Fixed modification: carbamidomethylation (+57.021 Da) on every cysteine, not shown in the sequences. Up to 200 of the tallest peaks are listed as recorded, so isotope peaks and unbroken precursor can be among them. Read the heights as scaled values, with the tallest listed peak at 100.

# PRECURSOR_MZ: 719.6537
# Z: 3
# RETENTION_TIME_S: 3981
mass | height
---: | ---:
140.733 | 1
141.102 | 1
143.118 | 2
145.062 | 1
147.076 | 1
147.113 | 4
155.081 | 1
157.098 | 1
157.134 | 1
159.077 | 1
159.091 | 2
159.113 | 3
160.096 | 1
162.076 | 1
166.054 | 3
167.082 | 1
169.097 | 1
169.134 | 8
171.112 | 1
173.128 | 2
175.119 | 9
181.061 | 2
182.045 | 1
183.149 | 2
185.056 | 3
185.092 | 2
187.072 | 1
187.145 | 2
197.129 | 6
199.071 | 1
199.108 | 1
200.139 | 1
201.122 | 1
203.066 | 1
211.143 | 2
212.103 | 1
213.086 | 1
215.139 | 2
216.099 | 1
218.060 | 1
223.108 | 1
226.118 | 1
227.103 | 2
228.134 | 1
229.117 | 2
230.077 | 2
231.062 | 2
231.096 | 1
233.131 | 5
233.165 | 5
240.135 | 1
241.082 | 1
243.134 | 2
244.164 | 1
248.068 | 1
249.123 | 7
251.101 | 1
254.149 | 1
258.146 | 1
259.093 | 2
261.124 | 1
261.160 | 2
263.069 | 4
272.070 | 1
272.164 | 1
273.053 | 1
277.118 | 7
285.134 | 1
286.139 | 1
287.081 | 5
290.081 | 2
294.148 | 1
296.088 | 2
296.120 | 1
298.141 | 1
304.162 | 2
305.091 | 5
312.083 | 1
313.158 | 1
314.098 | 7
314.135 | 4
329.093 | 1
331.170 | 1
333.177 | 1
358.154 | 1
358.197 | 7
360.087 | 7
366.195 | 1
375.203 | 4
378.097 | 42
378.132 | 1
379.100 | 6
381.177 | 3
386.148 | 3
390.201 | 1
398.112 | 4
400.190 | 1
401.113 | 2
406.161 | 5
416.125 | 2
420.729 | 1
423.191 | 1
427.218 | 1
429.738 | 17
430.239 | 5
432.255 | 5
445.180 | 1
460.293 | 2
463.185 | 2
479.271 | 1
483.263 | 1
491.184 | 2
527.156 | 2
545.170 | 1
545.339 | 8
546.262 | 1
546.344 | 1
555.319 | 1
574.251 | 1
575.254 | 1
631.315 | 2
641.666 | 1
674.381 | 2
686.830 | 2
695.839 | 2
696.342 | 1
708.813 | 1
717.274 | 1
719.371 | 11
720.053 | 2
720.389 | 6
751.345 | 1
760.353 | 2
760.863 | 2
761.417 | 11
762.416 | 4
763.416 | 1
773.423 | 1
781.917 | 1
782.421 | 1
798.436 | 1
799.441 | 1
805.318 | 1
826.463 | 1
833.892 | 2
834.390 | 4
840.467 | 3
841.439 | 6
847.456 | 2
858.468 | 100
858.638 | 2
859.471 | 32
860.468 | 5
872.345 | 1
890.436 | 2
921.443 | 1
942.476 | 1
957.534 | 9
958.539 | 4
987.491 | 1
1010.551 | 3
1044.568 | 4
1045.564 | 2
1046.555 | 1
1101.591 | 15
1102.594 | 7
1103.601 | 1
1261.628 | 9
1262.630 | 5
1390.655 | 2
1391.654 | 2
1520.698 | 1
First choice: DDM[Oxidation]IFEECGSVPSELKER
Estimated probability: 99%
Modifications: oxidation on M3; Calculated mass: 2155.9402 Da; Cleavages seen: 16 of 17; Order not shown by the fragments: none
Annotation:
internal GS 145.062
internal PS-CO 157.098
internal PS-H2O 167.082
internal VP-CO 169.134
y_1 175.119
internal PS 185.092
internal VP 197.129
a_2 203.066
internal EL-CO 215.139
internal CG 218.060
b_2 231.062
internal EE-CO 231.096
internal IF-CO 233.165
internal KE-H2O 240.135
internal EE-H2O 241.082
internal EL 243.134
internal FE-CO 249.123
internal KE 258.146
internal EE 259.093
internal IF 261.160
internal DM[Oxidation] 263.069
internal EC-H2O 272.070
internal FE 277.118
internal CGS-H2O 287.081
internal EC 290.081
y_2 304.162
internal CGS 305.091
b_3-CH4SO 314.098
internal PSE 314.135
b_3-H2O 360.087
b_3 378.097
b_3 isotope 379.100
internal IFE 390.201
internal FEE 406.161
y_7-H2O^2+ 420.729
internal PSEL 427.218
y_7^2+ 429.738
y_7^2+ isotope 430.239
y_3 432.255
a_4 463.185
y_8^2+ 479.271
b_4 491.184
y_4 545.339
y_4 isotope 546.344
b_5-CH4SO 574.251
y_11^2+ 631.315
y_5 674.381
y_12-H2O^2+ 686.830
y_12^2+ 695.839
y_12^2+ isotope 696.342
y_13-H2O^2+ 751.345
y_13^2+ 760.353
y_6 761.417
y_6 isotope 762.416
y_6 2nd isotope 763.416
y_14^2+ 833.892
y_14^2+ isotope 834.390
y_7-H2O 840.467
y_7-NH3 841.439
y_7 858.468
y_7 isotope 859.471
y_7 2nd isotope 860.468
y_15^2+ 890.436
y_8 957.534
y_8 isotope 958.539
y_9 1044.568
y_9 isotope 1045.564
y_10 1101.591
y_10 isotope 1102.594
y_10 2nd isotope 1103.601
y_11 1261.628
y_11 isotope 1262.630
y_12 1390.655
y_12 isotope 1391.654

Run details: Organism(s): Equus caballus. The protease used was trypsin. The fragments were produced by HCD.